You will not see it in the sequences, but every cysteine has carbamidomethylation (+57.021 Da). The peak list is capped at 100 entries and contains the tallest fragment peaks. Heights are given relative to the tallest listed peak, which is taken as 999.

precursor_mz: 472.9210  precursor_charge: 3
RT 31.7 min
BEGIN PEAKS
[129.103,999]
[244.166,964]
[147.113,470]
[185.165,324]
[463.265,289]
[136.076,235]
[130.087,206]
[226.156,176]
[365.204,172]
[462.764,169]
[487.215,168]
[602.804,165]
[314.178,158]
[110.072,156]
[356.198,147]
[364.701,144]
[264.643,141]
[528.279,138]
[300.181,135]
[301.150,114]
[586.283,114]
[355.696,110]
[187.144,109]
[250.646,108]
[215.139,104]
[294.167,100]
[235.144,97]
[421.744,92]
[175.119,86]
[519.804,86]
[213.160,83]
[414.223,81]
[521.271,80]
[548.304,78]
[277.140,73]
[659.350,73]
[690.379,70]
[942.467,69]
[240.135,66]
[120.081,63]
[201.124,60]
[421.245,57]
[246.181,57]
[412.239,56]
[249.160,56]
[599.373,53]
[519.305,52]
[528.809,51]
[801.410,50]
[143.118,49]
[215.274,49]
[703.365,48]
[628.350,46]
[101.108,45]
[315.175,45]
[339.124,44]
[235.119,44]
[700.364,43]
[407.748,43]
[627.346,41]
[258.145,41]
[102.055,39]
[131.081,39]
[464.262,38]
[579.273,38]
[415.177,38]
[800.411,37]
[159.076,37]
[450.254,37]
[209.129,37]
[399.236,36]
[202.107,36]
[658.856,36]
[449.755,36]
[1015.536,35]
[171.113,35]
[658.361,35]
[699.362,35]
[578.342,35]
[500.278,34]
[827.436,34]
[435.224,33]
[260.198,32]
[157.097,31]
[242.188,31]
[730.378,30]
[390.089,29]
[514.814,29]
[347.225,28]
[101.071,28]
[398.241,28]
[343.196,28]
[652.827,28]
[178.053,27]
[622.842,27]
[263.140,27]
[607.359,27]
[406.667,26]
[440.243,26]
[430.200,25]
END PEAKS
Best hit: VLYVDHGNTATVK [99%]
PTMs: none
Share of listed intensity explained: 36%
Cleavages seen: 10 of 12
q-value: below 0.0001
Source protein: Uncharacterized protein (Esi_0174_0005, D8LGL1)
Position in protein: 793-805
Order taken from the database: G7-N8, T9-A10
Assignments: 147.113 y1 +K | 246.181 y2 +V | 347.225 y3 +T | 519.305 y5 +TA | 690.379 y7 +GN | 827.436 y8 +H | 414.223 y8^2 | 942.467 y9 +D | 521.271 y10^2 +V | 602.804 y11^2 +Y | 659.350 y12^2 +L | 213.160 b2 +VL | 586.283 b11^2 | 129.103 y1-H2O | 130.087 y1-NH3 | 201.124 y4-NH3^2 | 185.165 a2 | 101.108 immonium K | 110.072 immonium H | 136.076 immonium Y

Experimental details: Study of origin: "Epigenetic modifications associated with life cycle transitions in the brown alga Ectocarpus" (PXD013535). Taxon: Ectocarpus siliculosus. Experimental condition: strain: Ec32; material: histones from isolated nuclei; extract: acid-extracted histones, SDS-PAGE gel band, protease digest. The protease used was trypsin. Tandem mass spectra were obtained on Q Exactive HF-X by means of HCD fragmentation.